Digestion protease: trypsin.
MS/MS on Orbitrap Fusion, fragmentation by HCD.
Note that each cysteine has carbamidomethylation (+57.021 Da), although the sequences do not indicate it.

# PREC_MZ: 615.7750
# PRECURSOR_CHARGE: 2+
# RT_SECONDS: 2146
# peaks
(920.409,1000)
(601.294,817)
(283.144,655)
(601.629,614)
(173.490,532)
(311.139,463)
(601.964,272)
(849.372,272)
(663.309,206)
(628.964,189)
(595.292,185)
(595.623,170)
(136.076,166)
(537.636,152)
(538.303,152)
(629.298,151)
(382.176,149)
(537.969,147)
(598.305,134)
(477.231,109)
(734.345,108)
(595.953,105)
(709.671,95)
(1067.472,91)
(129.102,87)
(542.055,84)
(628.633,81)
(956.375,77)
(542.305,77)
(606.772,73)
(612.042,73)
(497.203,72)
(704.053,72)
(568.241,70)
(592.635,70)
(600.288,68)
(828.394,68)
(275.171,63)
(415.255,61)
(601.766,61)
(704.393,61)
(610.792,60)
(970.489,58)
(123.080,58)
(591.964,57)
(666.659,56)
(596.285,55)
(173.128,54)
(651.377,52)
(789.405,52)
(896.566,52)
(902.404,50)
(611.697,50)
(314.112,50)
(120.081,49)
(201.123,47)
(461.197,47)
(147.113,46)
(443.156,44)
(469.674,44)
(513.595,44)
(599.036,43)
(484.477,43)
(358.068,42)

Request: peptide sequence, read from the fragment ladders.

The 2+ precursor ion, m/z 615.7750, has neutral mass 1229.535 Da.

Reading the y ions from the C-terminus, with water plus a proton (19.018) as the start:
y1 147.113: +128.095 = K
y2 275.171: +128.058 = Q
y4 477.231: +202.060 = a gap (could be A + M, or D + S, in either order)
y5 663.309: +186.078 = W
y6 734.345: +71.036 = A
y7 849.372: +115.027 = D
y8 920.409: +71.037 = A
y9 1067.472: +147.063 = F
Delta (MH+ - last y): 163.07 = Y

Take a proton (1.007) as the start and read the b series from the N-terminus:
b2 311.139: +310.132 = a gap (could be F + Y, in either order)
b3 382.176: +71.037 = A
b4 497.203: +115.027 = D
b5 568.241: +71.038 = A
b? 956.375: +388.134 = a gap of unknown composition
(MH+ - H2O) less the final b ion: 256.16 = a gap (could be K + Q, in either order)

These singly charged ions give only part of the sequence: YFADAW[gap 202.060]QK.

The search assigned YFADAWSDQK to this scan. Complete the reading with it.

- SD: calculated 202.059, observed 202.060
Calculated mass 1229.535 Da; observed 1229.535 Da.

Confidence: 0.99
Fragment annotation:
mz,ion
120.081,immonium F
129.102,y1-H2O
136.076,immonium Y
147.113,y1
275.171,y2
283.144,a2
311.139,b2
382.176,b3
477.231,y4
497.203,b4
568.241,b5
606.772,precursor-H2O++
663.309,y5
734.345,y6
849.372,y7
902.404,y8-H2O
920.409,y8
956.375,b8
1067.472,y9